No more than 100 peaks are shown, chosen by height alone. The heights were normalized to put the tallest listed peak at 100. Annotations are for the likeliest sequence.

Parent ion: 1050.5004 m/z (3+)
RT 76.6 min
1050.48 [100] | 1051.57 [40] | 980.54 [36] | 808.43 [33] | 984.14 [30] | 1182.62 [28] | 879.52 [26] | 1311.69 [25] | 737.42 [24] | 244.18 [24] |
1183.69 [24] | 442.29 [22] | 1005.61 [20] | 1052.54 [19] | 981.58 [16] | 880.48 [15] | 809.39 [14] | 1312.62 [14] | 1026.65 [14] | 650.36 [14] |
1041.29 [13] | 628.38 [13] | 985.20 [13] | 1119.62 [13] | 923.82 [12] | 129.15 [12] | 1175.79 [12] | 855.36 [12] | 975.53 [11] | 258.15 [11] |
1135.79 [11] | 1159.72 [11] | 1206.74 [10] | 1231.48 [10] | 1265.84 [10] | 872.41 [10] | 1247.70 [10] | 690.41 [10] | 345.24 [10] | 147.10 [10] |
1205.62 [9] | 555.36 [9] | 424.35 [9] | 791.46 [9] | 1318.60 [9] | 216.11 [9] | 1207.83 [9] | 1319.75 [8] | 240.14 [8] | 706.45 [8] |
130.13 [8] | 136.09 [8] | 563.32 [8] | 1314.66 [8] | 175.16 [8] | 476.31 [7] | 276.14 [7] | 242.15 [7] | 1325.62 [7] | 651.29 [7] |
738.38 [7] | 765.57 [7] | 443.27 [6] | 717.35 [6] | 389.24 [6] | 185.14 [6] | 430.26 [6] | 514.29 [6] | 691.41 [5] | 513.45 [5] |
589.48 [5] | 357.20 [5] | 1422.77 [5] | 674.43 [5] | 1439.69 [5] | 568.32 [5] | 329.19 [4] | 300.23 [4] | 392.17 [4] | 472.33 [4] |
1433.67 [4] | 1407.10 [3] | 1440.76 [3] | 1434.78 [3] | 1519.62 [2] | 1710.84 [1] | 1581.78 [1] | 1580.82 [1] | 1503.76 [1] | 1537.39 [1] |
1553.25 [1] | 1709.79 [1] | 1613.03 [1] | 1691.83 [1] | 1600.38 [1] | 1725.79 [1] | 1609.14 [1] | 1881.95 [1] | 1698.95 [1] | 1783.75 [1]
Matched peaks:
147.10	y1
276.14	y2
389.24	y3
476.31	y4
563.32	y5
650.36	y6
737.42	y7
808.43	y8
879.52	y9
980.54	y10
1182.62	y12
1311.69	y13
1439.69	y14
357.20	b3
568.32	b9^2
1206.74	b10
1581.78	b13
1710.84	b14
129.15	y1-18
975.53	b16-18^2
791.46	y8-17 or b13^2
136.09	imm. Y
651.29	y6 iso1
738.38	y7 iso1
809.39	y8 iso1
880.48	y9 iso1
981.58	y10 iso1
1183.69	y12 iso1
1207.83	b10 iso1
1312.62	y13 iso1
1440.76	y14 iso1
Putative IDs: {"DIKEK[Carbamyl]LCYVALDFEQEMATAASSSSLEK": "toss-up"}
Precursor neutral mass: 3148.479 Da

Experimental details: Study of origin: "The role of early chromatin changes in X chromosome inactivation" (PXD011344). The sample was obtained from Mus musculus. Sample details: strain: TX1072 female embryonic stem cell line or derived clone; material: embryonic stem cell nuclear extract; extract: anti-FLAG immunoprecipitation, on-bead digest. The digesting enzyme was trypsin. Note that the data were acquired on Orbitrap Fusion with HCD fragmentation. The fragment scans are low resolution (about ±0.5 m/z).